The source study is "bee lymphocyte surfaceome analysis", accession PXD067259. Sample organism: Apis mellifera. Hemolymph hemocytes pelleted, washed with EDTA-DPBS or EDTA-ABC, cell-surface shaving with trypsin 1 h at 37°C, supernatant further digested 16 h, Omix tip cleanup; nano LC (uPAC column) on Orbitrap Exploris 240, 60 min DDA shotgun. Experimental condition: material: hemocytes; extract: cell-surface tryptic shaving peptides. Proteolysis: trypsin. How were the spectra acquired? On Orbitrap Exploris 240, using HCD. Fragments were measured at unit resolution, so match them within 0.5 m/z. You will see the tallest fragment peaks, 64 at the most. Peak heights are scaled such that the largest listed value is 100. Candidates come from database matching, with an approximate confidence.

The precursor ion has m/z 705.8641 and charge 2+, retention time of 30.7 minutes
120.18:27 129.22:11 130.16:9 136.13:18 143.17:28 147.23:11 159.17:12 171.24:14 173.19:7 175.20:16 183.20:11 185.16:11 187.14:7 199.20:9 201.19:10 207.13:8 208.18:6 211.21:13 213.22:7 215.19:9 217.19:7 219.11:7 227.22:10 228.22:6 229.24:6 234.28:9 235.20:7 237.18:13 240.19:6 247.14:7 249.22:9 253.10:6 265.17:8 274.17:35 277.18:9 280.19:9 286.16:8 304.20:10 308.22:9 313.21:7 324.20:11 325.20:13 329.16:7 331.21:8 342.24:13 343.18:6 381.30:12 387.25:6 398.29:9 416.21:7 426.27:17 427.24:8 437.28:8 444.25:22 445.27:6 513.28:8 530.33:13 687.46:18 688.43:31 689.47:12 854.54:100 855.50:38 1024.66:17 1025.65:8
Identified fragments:
- 175.20: y1+
- 304.20: y2+
- 530.33: y4+
- 854.54: y7+
- 1024.66: y9+
- 159.17: b2+
- 274.17: b3+
- 387.25: b4+
- 444.25: b5+
- 286.16: y2-H2O+
- 513.28: y4-NH3+
- 426.27: b5-H2O+
- 445.27: b5+ isotope
- 855.50: y7+ isotope
- 1025.65: y9+ isotope
Peptide: TGDLGIPLNPEER
Posterior probability: 0.99
PTMs: none; Calculated mass: 1409.7151 Da; Precursor mass error: -1.0 ppm; Share of listed intensity explained: 38%; Bonds covered: 8 of 12; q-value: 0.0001; Species: Apis mellifera; Neutral mass: 1409.714 Da; Order taken from the database: T1-G2, P7-N9, P10-E11